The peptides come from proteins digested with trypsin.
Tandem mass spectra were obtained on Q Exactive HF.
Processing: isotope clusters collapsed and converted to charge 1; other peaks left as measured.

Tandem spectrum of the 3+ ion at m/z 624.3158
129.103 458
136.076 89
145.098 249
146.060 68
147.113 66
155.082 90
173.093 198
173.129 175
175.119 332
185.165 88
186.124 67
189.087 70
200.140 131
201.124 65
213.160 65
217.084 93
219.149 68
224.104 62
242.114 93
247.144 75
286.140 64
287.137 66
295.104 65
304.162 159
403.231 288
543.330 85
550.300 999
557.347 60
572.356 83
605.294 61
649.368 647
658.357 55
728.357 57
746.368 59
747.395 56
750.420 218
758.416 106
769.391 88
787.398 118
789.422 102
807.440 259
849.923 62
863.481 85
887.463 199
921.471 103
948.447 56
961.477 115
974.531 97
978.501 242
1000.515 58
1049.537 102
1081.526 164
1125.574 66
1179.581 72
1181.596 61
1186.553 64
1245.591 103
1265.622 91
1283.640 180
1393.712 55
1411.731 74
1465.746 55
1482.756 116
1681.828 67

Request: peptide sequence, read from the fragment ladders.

The neutral mass is 1869.926 Da for the 3+ precursor at m/z 624.3158.

The y ladder begins at 19.018 (water plus a proton) and is read from the C-terminus:
y1 175.119: +156.101 = R
y2 304.162: +129.043 = E
y3 403.231: +99.069 = V
y4 550.300: +147.069 = F
y5 649.368: +99.068 = V
y6 750.420: +101.052 = T
y7 807.440: +57.020 = G
y8 921.471: +114.031 = N
y9 978.501: +57.030 = G
y10 1125.574: +147.073 = F
y12 1283.640: +158.066 = a gap, perhaps A + S, or G + T
y13 1411.731: +128.091 = K
y14 1482.756: +71.025 = A
Step from the last y ion to MH+: 388.18 = an open gap

From the N-terminus, the b series, with one proton (1.007) as its origin:
b2 173.093: +172.086 = a gap, perhaps A + T
b ion 746.368: +573.275 = an open gap

Joining the ladders at b 173.093 and y 1482.756: 216.09 = a gap, perhaps D + T, or E + S

Combined: <gap 172.086><gap 216.09>AK<gap 158.066>FGNGTVFVER. These steps give only the mass of each gap.

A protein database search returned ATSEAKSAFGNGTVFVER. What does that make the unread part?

- AT: calculated 172.085, observed 172.086
- SE: calculated 216.075, observed 216.09
- SA: calculated 158.069, observed 158.066
The peptide's calculated mass is 1869.922 Da.

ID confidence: very strong
Peak identities: a2 = 145.098, b2-H2O = 155.082, b2 = 173.093, int TV-CO = 173.129, y1 = 175.119, int TS = 189.087, int AK = 200.140, int TV = 201.124, int SE = 217.084, int VF-CO = 219.149, b3-H2O = 242.114, int VF = 247.144, b6-NH3 2+ = 286.140, y2-NH3 = 287.137, y2 = 304.162, y3 = 403.231, y4 = 550.300, y5 = 649.368, b8-H2O = 728.357, b8 = 746.368, y6 = 750.420, y7-H2O = 789.422, y7 = 807.440, y16 2+ = 849.923, y8 = 921.471, y9-NH3 = 961.477, y9 = 978.501, y10 = 1125.574, y11-NH3 = 1179.581, y12-H2O = 1265.622, y12 = 1283.640, y13-H2O = 1393.712, y13 = 1411.731, y14-NH3 = 1465.746, y14 = 1482.756, y16-NH3 = 1681.828